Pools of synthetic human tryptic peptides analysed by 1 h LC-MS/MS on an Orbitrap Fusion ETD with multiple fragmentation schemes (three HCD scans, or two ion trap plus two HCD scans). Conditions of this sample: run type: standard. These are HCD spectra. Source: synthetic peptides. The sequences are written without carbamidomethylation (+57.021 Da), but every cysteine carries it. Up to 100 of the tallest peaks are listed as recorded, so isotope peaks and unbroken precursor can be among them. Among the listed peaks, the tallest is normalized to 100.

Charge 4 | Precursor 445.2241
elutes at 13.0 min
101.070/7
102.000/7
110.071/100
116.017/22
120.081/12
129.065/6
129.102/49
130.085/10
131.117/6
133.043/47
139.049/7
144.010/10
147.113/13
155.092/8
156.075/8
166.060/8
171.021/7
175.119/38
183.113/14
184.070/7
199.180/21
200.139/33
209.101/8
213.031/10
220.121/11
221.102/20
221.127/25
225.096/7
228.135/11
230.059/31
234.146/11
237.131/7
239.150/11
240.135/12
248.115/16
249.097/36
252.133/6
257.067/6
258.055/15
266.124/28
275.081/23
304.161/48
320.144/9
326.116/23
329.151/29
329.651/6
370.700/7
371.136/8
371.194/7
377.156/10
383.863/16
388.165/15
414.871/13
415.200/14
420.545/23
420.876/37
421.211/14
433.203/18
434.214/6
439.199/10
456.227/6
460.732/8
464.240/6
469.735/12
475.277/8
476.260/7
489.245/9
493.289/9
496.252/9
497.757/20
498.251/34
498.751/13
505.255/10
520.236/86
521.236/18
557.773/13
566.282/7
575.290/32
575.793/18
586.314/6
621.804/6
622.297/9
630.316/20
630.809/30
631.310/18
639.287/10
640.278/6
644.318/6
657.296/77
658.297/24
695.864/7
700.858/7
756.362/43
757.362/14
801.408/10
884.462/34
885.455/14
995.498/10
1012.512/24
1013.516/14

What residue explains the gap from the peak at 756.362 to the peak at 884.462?
Observed difference: 128.100. Matching residue: lysine (K). Residue mass: 128.095.

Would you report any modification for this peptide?
No, none.

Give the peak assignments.
110.071 immonium H, 520.236 y4, 657.296 y5, 304.161 y2, 133.043 a1, 756.362 y6, 175.119 y1, 498.251 y8-NH3²⁺, 884.462 y7, 200.139 internal-NL-CO, 575.290 y9²⁺, 630.809 y10-NH3²⁺, 329.151 y5²⁺, 266.124 internal-QH, 1012.512 y8, 658.297 y5 M+1, 275.081 b2, 630.316 y10-H2O²⁺, 497.757 y8-H2O²⁺, 433.203 y3, 575.793 y9²⁺ M+1, 631.310 y10-NH3²⁺ M+1, 521.236 y4 M+1, 383.863 y9³⁺, 388.165 b3, 258.055 b2-NH3, 757.362 y6 M+1, 1013.516 y8 M+1, 498.751 y8-NH3²⁺ M+1, 228.135 internal-NL, 639.287 y5-H2O, 995.498 y8-NH3, 439.199 b7-NH3²⁺, 320.144 y5-H2O²⁺, 493.289 internal-HQKV, 371.136 b3-NH3, 101.070 immonium Q, 566.282 y9-H2O²⁺, 695.864 y11²⁺, 225.096 internal-HS, 257.067 b2-H2O, 329.651 y5²⁺ M+1, 464.240 y11³⁺

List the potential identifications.
- CNLIQHQKVHSEER - 99%

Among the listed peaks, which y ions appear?
y1, y2, y3, y4, y5, y6, y7, y8, y9 and y11.

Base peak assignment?
m/z 110.071 is immonium H: the immonium ion of histidine.

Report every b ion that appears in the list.
b2 and b3.

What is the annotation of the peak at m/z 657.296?
It is y5 at m/z 657.296: the last 5 residues (HSEER), charge 1+.